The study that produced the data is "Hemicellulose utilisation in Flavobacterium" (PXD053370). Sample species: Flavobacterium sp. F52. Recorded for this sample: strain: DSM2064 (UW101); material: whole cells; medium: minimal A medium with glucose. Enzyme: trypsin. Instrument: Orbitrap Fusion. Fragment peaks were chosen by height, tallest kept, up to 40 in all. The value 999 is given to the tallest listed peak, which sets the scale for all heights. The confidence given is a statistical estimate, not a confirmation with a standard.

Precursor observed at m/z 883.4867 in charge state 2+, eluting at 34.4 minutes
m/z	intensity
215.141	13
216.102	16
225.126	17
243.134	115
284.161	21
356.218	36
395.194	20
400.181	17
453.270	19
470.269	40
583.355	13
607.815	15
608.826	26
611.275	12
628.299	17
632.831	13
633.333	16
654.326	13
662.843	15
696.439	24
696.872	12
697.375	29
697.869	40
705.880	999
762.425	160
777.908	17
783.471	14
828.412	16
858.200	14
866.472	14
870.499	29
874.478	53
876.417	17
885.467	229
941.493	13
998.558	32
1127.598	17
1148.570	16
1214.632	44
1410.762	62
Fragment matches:
- 470.269: y4+
- 583.355: y5+ +L
- 696.439: y6+ +L
- 783.471: y7+ +S
- 870.499: y8+ +S
- 998.558: y9+ +Q
- 1127.598: y10+ +E
- 1214.632: y11+ +S
- 607.815: y11++
- 1410.762: y13+ +PV
- 705.880: y13++
- 762.425: y14++ +I
- 243.134: b2+ +EL
- 356.218: b3+ +I
- 453.270: b4+ +P
- 696.872: y13-H2O++
- 697.375: y13-NH3++
- 225.126: b2-H2O+
- 215.141: a2+
- 874.478: p-H2O++
- 284.161: internal PVS
Likeliest peptide: ELIPVSEQSSLLSHVK
Confidence: 99%
Elemental formula: C78H132N20O26
Calculated monoisotopic mass: 1764.9622 Da
Explained intensity: 77%
Bonds covered: 11 of 15
Precursor neutral mass: 1764.959 Da